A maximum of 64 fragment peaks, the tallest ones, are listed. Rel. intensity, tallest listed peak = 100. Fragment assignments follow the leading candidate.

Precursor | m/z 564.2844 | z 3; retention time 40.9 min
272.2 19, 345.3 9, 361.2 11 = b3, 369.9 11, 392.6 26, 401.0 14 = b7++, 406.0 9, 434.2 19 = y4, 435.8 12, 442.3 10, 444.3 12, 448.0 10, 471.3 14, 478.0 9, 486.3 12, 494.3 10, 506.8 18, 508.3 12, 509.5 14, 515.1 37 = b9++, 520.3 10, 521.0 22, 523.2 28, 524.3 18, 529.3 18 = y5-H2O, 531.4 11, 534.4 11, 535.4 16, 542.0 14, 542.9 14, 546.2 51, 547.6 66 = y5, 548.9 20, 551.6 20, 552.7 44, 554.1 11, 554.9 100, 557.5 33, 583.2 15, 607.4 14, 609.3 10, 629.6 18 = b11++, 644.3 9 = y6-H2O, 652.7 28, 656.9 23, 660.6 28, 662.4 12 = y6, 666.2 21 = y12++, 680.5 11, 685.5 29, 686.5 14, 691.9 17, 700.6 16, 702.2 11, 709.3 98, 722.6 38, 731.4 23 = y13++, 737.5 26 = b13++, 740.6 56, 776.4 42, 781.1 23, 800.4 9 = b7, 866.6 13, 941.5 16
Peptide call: TKMPDLNTQDLESAK (0.99)
Chemical formula: C70H119N19O27S; Error: +4.1 ppm; Intensity explained: 20%; Measured neutral mass: 1689.831 Da

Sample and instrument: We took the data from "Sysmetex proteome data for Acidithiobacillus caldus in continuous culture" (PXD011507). Sample species: Acidithiobacillus caldus. The sample: strain: DSM 8584; genome: GCF_000175575.2; setting: axenic continuous culture, 38 °C; medium: Mackintosh basal salt medium with 5 mM potassium tetrathionate, pH 2.0. Proteins were proteolysed with trypsin. MS2 spectra: CID, acquired on LTQ Orbitrap Elite. The fragment scans are low resolution (about ±0.5 m/z).